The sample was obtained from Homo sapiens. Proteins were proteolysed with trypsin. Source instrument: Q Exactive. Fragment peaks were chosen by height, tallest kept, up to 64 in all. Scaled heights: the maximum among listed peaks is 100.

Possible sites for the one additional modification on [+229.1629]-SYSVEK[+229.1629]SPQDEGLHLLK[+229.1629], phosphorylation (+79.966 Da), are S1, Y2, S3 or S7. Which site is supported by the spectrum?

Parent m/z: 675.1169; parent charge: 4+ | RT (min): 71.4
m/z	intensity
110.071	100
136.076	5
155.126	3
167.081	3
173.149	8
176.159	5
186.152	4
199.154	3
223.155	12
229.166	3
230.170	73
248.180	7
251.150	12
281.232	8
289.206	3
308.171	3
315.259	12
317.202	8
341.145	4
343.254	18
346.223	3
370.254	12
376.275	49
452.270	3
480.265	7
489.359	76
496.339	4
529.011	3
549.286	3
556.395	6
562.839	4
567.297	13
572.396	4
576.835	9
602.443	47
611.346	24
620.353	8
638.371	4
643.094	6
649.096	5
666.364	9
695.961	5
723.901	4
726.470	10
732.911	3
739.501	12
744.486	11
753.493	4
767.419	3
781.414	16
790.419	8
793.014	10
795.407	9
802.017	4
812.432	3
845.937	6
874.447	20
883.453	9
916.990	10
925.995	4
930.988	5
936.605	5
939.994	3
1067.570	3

The modified site is S7, giving [+229.1629]-SYSVEK[+229.1629]S[+79.9663]PQDEGLHLLK[+229.1629]. On the basis of b3 at 567.297, b6++ at 576.835 and b5 at 795.407, the site that fits is S7, not S3. Localization to S7 is in line with b3 at 567.297, b6++ at 576.835 and b5 at 795.407; localization to Y2 is not. With the modification on S7 there is a fit to b3 at 567.297, b6++ at 576.835 and b5 at 795.407; with it on S1 there is not.

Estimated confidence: high
Marked peaks:
mz,ion
110.071,immonium H
136.076,immonium Y
223.155,int. LH-CO
230.170,cleaved tag
251.150,int. LH
289.206,a1
308.171,int. GLH
317.202,b1
341.145,int. PQD
370.254,y4++
376.275,y1
452.270,a2
480.265,b2
489.359,y2
549.286,b3-H2O
567.297,b3
576.835,b6++
602.443,y3
611.346,b7-H3PO4++
638.371,a4
666.364,b4
723.901,b9-H3PO4++
739.501,y4
781.414,b10-H3PO4++
795.407,b5
845.937,b11-H3PO4++
874.447,b12-H3PO4++
930.988,b13-H3PO4++